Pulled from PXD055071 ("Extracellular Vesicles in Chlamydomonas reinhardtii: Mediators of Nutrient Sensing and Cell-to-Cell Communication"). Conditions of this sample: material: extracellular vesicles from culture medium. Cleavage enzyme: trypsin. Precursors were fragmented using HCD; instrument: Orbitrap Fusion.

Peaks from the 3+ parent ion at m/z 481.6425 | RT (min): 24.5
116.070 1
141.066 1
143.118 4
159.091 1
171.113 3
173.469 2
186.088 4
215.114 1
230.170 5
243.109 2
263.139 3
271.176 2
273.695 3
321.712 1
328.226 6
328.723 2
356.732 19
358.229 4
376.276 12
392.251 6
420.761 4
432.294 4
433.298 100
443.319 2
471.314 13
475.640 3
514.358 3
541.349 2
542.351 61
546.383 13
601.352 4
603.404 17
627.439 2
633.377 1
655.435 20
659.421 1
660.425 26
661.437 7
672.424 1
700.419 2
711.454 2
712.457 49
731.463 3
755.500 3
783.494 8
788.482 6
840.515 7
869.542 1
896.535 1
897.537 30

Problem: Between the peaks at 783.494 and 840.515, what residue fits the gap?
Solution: The distance between the peaks is 57.021, which fits the residue mass of glycine (G), 57.021.

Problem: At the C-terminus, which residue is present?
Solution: K = lysine.

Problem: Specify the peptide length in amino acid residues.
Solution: A total of 12 residues.

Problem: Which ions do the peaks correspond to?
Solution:
| m/z | ion |
|---|---|
| 376.276 | y1 +K[TMT6plex] |
| 433.298 | y2 +G |
| 546.383 | y3 +L |
| 273.695 | y3(2+) |
| 603.404 | y4 +G |
| 660.425 | y5 +G |
| 731.463 | y6 +A |
| 788.482 | y7 +G |
| 358.229 | b2 +[TMT6plex]-GA |
| 471.314 | b3 +L |
| 542.351 | b4 +A |
| 655.435 | b5 +L |
| 712.457 | b6 +G |
| 783.494 | b7 +A |
| 840.515 | b8 +G |
| 897.537 | b9 +G |
| 443.319 | a3 |
| 514.358 | a4 |
| 627.439 | a5 |
| 755.500 | a7 |
| 869.542 | a9 |
| 475.640 | p-H2O(3+) |
| 143.118 | LG-CO internal |
| 171.113 | LG internal |
| 186.088 | GAG internal |
| 243.109 | GAGG internal |
| 230.170 | cleaved tag |

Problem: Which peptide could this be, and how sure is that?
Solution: [TMT6plex]-GALALGAGGLGK[TMT6plex], probability 0.99

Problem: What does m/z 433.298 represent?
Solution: The peak at m/z 433.298 comes from y2, that is, the last 2 residues (GK), charge 1+.